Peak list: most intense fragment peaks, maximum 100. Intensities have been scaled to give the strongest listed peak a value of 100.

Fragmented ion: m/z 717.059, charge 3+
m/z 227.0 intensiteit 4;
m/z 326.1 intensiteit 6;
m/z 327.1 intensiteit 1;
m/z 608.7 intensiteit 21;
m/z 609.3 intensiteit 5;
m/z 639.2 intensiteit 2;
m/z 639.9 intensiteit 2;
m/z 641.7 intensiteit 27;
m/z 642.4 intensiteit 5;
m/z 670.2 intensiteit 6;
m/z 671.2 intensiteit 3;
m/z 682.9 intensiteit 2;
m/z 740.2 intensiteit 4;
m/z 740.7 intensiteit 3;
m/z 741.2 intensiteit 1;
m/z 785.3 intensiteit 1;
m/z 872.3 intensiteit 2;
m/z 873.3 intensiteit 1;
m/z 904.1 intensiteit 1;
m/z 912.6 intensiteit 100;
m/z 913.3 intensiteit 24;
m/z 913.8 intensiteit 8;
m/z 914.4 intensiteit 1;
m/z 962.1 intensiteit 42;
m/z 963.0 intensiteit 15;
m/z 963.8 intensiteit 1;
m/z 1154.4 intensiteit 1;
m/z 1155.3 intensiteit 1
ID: IIVPLNNREN(deam)ISDPTSPLR, 35% or IIVPLNN(deam)RENISDPTSPLR, 30% or IIVPLN(deam)NRENISDPTSPLR, 20% or something else, 15%
Neutral mass: 2148.155 Da
Peaks accounted for for the first candidate: 227.0 -> b2+; 326.1 -> b3+; 608.7 -> y16+++; 641.7 -> y17+++; 670.2 -> y6+; 671.2 -> y6+ isotope; 740.2 -> b13++; 912.6 -> y16++; 962.1 -> y17++

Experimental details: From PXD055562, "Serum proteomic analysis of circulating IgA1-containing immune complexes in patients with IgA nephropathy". Species sampled: Homo sapiens. The sample: material: blood serum; extract: polymeric IgA1 fraction. Digestion of the proteins employed trypsin. MS used: LTQ Orbitrap Velos. Expect fragment mass errors of up to 0.5 m/z.